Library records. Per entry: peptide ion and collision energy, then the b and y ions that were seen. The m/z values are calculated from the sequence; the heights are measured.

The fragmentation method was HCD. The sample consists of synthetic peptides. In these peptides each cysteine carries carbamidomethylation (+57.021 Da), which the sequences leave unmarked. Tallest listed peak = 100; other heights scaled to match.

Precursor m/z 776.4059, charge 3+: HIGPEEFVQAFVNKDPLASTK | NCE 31
147.11; 19 y1
248.16; 15 y2
251.15; 79 b2
308.17; 9 b3
335.19; 22 y3
405.69; 7 b7++
406.23; 18 y4
430.25; 4 y8++
455.23; 19 b8++
519.26; 7 b9++
534.27; 4 b5
536.80; 4 y10++
554.77; 16 b10++
610.34; 6 y11++
616.37; 100 y6
645.86; 7 y12++
663.31; 33 b6
709.89; 6 y13++
731.39; 22 y7
759.42; 6 y14++
810.38; 48 b7
832.95; 9 y15++
856.43; 15 b15++
859.49; 13 y8
897.48; 4 y16++
909.45; 28 b8
961.49; 3 b17++
962.00; 4 y17++
973.53; 39 y9
997.01; 4 b18++
1010.52; 7 y18++
1037.51; 15 b9
1039.03; 40 y19++
1072.60; 25 y10
1095.58; 10 y20++
1108.54; 28 b10
1219.67; 22 y11
1255.61; 10 b11
1290.71; 18 y12
1354.68; 6 b12
1418.76; 10 y13
1517.83; 3 y14

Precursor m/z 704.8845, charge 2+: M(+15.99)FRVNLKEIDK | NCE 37
147.11; 59 y1
262.14; 100 y2
295.11; 4 b2
332.67; 3 b5++
375.22; 33 y3
451.21; 6 b3
453.25; 3 b7++
504.27; 19 y4
517.78; 37 b8++
550.28; 3 b4
574.32; 3 b9++
631.37; 3 y10++
632.36; 10 y5
664.32; 16 b5
777.41; 34 b6
859.49; 3 y7
958.56; 3 y8
1034.55; 24 b8
1147.63; 2 b9
1262.66; 4 b10

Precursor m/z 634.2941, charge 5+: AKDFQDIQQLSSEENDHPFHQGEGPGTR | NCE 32
175.12; 10 y1
200.14; 17 b2
215.62; 3 y4++
244.13; 3 y5++
295.65; 2 b5++
315.17; 11 b3
333.19; 3 y3
353.16; 16 b6++
401.20; 7 y8++
409.71; 5 b7++
430.24; 15 y4
440.55; 3 y12+++
462.23; 10 b4
469.73; 22 y9++
473.74; 10 b8++
487.26; 38 y5
516.90; 4 y14+++
537.76; 13 b9++
543.26; 7 y10++
559.92; 9 y15+++
590.29; 21 b5
591.79; 66 y11++
594.31; 5 b10++
602.93; 13 y16+++
616.30; 14 y6
631.94; 45 y17+++
660.32; 45 y12++
660.95; 94 y18+++
673.33; 59 y7
698.65; 22 y19+++
705.32; 100 b6
717.83; 12 y13++
741.33; 4 y20+++
774.85; 31 y14++
801.38; 39 y8
818.40; 44 b7
832.38; 2 b21+++
839.37; 37 y15++
867.40; 2 b15++
903.89; 25 y16++
938.44; 18 y9
946.46; 19 b8
947.41; 34 y17++
990.93; 43 y18++
1047.47; 8 y19++
1074.52; 14 b9
1085.51; 7 y10
1182.57; 28 y11
1319.62; 2 y12

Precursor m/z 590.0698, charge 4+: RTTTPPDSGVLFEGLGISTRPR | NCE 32
175.12; 3 y1
265.16; 2 y4++
272.17; 4 y2
279.16; 3 b5++
359.20; 2 b3
393.73; 3 y7++
428.71; 2 b8++
450.27; 3 y8++
457.22; 6 b9++
460.25; 42 b4
478.79; 34 y9++
506.76; 4 b10++
543.31; 42 y10++
563.30; 2 b11++
600.99; 2 y17+++
616.35; 4 y5
616.84; 100 y11++
633.34; 18 y18+++
673.38; 88 y12++
722.92; 10 y13++
751.43; 16 y14++
769.38; 14 b7
786.46; 3 y7
794.94; 17 y15++
852.46; 14 y16++
856.42; 3 b8
900.98; 17 y17++
913.44; 38 b9
956.56; 2 y9
1012.51; 18 b10
1125.59; 3 b11

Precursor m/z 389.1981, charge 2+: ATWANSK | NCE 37
147.11; 45 y1
173.09; 23 b2
234.14; 78 y2
348.19; 59 y3
419.22; 100 y4
605.30; 31 y5
706.35; 3 y6

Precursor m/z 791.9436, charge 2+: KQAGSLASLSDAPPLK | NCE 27
357.25; 17 y3
454.30; 83 y4
525.34; 100 y5
585.34; 8 b6
656.37; 17 b7
718.89; 17 b15++
727.40; 17 y7
727.90; 17 y15++
840.48; 8 y8
927.51; 33 y9
998.55; 33 y10
1058.55; 67 b11
1111.64; 17 y11
1129.58; 42 b12
1255.69; 17 y13
1326.73; 50 y14
1454.78; 8 y15

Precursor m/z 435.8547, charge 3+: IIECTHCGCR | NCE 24
175.12; 2 y1
227.18; 12 b2
345.13; 6 y5++
392.17; 8 y3
395.66; 6 y6++
475.67; 22 y7++
540.19; 100 y8++
552.20; 16 y4
596.74; 75 y9++
689.26; 10 y5
790.31; 10 y6
950.34; 5 y7

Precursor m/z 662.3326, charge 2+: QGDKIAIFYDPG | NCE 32
173.09; 100 y2
288.12; 16 y3
301.11; 1 b3
429.21; 4 b4
542.29; 5 b5
613.33; 8 b6
726.41; 9 b7
873.48; 4 b8
1036.55; 1 b9
1151.57; 5 b10

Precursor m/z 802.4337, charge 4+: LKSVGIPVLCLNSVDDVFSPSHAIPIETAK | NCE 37
147.11; 13 y1
218.15; 11 y2
242.19; 12 b2
319.20; 22 y3
329.22; 14 b3
348.23; 7 b7++
397.76; 2 b8++
428.29; 1 b4
448.24; 13 y4
485.31; 17 b5
490.28; 8 y9++
533.80; 2 y10++
561.32; 3 y5
582.32; 16 y11++
598.39; 42 b6
625.84; 10 y12++
658.38; 100 y6
691.40; 1 b13++
695.45; 3 b7
699.37; 9 y13++
748.91; 8 y14++
767.38; 2 y21+++
771.46; 16 y7
794.51; 26 b8
798.44; 1 b15++
806.42; 6 y15++
842.50; 13 y8
863.94; 13 y16++
907.60; 12 b9
913.47; 4 y17++
956.99; 4 y18++
979.56; 6 y9
1014.01; 3 y19++
1066.59; 4 y10
1067.63; 9 b10
1071.07; 2 b20++
1150.56; 1 y21++
1163.64; 25 y11
1250.67; 13 y12
1397.74; 10 y13
1496.81; 2 y14
1611.84; 1 y15
1726.86; 2 y16